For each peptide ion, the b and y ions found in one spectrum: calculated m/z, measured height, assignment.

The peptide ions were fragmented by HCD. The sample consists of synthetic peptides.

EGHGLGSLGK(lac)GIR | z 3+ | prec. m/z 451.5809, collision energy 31
175.119	52	y1+
247.622	1	b5++
273.174	15	y4++
288.203	12	y2+
301.685	12	y5++
319.648	1	b7++
324.130	7	b3+
345.224	74	y3+
358.227	10	y6++
381.152	7	b4+
494.236	11	b5+
545.341	45	y4+
551.257	6	b6+
602.362	100	y5+
638.289	30	b7+
715.446	7	y6+
751.373	3	b8+
802.478	1	y7+
808.395	8	b9+

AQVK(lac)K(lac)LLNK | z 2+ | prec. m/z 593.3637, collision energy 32
147.113	29	y1+
200.103	100	b2+
244.166	13	y4++
261.156	39	y2+
299.171	12	b3+
374.240	27	y3+
444.282	10	y6++
487.324	24	y4+
493.816	9	y7++
499.287	9	b4+
557.845	5	y8++
687.440	35	y5+
699.404	2	b5+
812.488	5	b6+
887.556	42	y6+
925.572	4	b7+
986.624	57	y7+

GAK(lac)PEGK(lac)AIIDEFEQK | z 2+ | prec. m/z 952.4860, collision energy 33
129.066	16	b2+
147.113	22	y1+
275.171	26	y2+
329.182	100	b3+
404.214	13	y3+
551.282	26	y4+
555.277	29	b5+
680.325	27	y5+
788.399	11	y13++
795.352	37	y6+
908.436	31	y7+
1021.520	25	y8+
1092.557	46	y9+
1292.673	8	y10+
1349.695	37	y11+
1478.737	9	y12+
1575.790	48	y13+

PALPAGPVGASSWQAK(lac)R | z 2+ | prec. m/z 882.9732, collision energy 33
169.097	80	b2+
175.119	48	y1+
282.181	31	b3+
375.235	4	y2+
379.234	5	b4+
446.272	8	y3+
450.271	4	b5+
507.293	11	b6+
574.331	5	y4+
629.831	12	y11++
658.341	17	y12++
742.386	56	y14++
760.410	10	y5+
798.928	22	y15++
831.472	5	b10+
847.442	16	y6+
934.474	46	y7+
1005.511	28	y8+
1062.533	68	y9+
1161.601	9	y10+
1191.616	5	b13+
1258.654	68	y11+
1315.675	57	y12+
1386.712	30	y13+
1483.765	100	y14+

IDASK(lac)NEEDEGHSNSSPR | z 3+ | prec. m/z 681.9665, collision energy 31
175.119	16	y1+
229.118	100	b2+
272.172	41	y2+
300.155	22	b3+
351.177	2	b6++
359.204	26	y3+
392.688	7	y7++
421.199	1	y8++
446.236	12	y4+
485.720	12	y9++
543.234	6	y10++
560.279	12	y5+
607.755	3	y11++
647.311	56	y6+
672.277	53	y12++
699.294	3	b12++
701.346	1	b6+
729.298	64	y13++
784.370	11	y7+
799.832	3	b14++
829.356	21	y14++
841.391	9	y8+
872.872	25	y15++
908.391	24	y16++
959.432	1	b8+
965.904	20	y17++
970.434	18	y9+
1074.459	1	b9+
1085.461	12	y10+
1214.503	14	y11+
1343.546	4	y12+
1457.589	9	y13+

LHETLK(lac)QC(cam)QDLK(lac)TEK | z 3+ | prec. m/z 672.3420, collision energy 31
147.113	67	y1+
189.105	6	y3++
251.150	78	b2+
276.155	30	y2+
289.163	22	y4++
377.203	37	y3+
380.193	37	b3+
397.724	19	b6++
461.753	10	b7++
481.241	59	b4+
577.319	86	y4+
594.325	72	b5+
690.403	44	y5+
794.441	100	b6+
805.430	99	y6+
922.499	72	b7+
933.489	64	y7+

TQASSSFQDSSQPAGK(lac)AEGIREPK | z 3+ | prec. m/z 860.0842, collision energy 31
147.113	5	y1+
187.108	1	y3++
230.114	100	b2+
244.166	24	y2+
301.151	42	b3+
373.208	2	y3+
388.183	6	b4+
475.215	1	b5+
529.309	6	y4+
562.247	3	b6+
578.820	4	y10++
642.393	2	y5+
662.865	10	y12++
699.415	10	y6+
709.315	1	b7+
726.894	2	y13++
770.410	5	y14++
813.926	12	y15++
828.457	6	y7+
871.439	14	y16++
899.495	12	y8+
935.469	11	y17++
952.401	1	b9+
1009.003	15	y18++
1052.519	25	y19++
1096.035	25	y20++
1099.611	2	y9+
1126.465	1	b11+
1139.551	36	y21++
1156.632	18	y10+
1175.069	67	y22++
1227.669	3	y11+
1239.099	3	y23++
1254.523	1	b12+
1324.722	34	y12+
1452.781	3	y13+
1539.812	2	y14+
1626.845	6	y15+
1741.871	1	y16+
1869.930	1	y17+

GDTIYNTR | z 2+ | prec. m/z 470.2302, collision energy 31
173.056	7	b2+
175.119	17	y1+
274.103	18	b3+
276.167	6	y2+
277.140	2	y4++
333.682	1	y5++
384.206	1	y6++
387.187	1	b4+
390.210	19	y3+
550.251	1	b5+
553.273	100	y4+
666.357	22	y5+
765.341	1	b7+
767.405	14	y6+
882.432	1	y7+

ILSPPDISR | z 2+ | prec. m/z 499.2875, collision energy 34
175.119	22	y1+
227.175	26	b2+
262.151	2	y2+
294.161	12	y5++
314.207	4	b3+
342.687	43	y6++
375.235	18	y3+
386.203	2	y7++
490.262	6	y4+
587.315	56	y5+
684.367	40	y6+
771.400	100	y7+
884.484	15	y8+